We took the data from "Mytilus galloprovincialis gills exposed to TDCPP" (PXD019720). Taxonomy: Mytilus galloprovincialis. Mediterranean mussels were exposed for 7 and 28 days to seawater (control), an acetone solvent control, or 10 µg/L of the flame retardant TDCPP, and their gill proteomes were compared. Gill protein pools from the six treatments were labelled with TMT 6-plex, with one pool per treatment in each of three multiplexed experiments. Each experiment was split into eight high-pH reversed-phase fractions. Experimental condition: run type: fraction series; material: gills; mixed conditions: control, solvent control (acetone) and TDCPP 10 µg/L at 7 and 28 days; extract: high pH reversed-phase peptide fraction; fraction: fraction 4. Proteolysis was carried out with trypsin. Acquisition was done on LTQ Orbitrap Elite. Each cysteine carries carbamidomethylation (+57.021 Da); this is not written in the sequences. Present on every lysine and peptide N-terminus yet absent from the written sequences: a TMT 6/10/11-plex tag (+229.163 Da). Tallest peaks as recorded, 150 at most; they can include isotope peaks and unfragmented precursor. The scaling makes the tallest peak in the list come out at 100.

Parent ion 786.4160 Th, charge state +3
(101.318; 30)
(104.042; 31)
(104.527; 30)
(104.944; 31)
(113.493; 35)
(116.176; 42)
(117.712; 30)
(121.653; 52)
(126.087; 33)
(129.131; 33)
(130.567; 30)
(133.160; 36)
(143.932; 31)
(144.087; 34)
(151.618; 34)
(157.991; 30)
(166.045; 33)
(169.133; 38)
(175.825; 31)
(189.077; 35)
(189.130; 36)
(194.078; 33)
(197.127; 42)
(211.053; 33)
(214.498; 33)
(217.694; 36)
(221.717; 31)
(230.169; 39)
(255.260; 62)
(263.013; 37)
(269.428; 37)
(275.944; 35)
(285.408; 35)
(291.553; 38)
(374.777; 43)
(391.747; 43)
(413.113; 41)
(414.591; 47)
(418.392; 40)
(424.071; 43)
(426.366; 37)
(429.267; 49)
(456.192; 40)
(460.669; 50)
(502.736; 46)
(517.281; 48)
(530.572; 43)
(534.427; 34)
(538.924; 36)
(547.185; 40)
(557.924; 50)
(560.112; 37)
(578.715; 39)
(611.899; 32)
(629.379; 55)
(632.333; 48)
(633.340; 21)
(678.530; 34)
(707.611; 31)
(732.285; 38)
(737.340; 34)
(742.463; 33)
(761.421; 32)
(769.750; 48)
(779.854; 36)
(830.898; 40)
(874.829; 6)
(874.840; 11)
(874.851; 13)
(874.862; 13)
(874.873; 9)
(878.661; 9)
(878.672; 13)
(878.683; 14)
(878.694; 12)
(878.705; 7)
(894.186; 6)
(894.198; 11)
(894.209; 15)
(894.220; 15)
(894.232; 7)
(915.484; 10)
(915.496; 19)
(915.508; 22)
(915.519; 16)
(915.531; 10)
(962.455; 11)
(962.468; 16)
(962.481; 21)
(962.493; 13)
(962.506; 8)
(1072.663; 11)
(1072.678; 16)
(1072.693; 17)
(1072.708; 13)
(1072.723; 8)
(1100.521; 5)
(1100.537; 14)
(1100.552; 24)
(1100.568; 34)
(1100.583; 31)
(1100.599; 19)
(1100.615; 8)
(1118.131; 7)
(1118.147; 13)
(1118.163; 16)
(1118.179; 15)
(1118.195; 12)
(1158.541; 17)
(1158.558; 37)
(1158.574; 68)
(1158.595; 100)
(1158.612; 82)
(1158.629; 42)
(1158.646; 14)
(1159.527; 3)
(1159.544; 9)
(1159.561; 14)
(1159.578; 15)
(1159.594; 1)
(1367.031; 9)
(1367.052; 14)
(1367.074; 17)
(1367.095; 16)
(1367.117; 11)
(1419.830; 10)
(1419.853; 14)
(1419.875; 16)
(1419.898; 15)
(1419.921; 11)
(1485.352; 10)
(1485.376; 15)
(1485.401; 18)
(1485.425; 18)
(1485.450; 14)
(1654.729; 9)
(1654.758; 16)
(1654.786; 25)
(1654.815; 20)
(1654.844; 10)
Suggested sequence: GAALSLDGEGVPVVACPSTATR
Match probability: 0.90
Share of listed intensity explained: 11%; Bond coverage: 7 of 21; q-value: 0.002; Observed mass: 2356.226 Da; Order taken from the database: G1-A3, L4-S5, D7-G10, P12-V13, V14-C16, P17-R22
Labelled peaks: 129.13 is tag reporter, 230.17 is intact tag, 429.27 is b3, 629.38 is b5, 632.33 is y6, 633.34 is y6 13C, 742.46 is b6, 962.47 is y9, 1100.58 is b10, 1158.60 is y11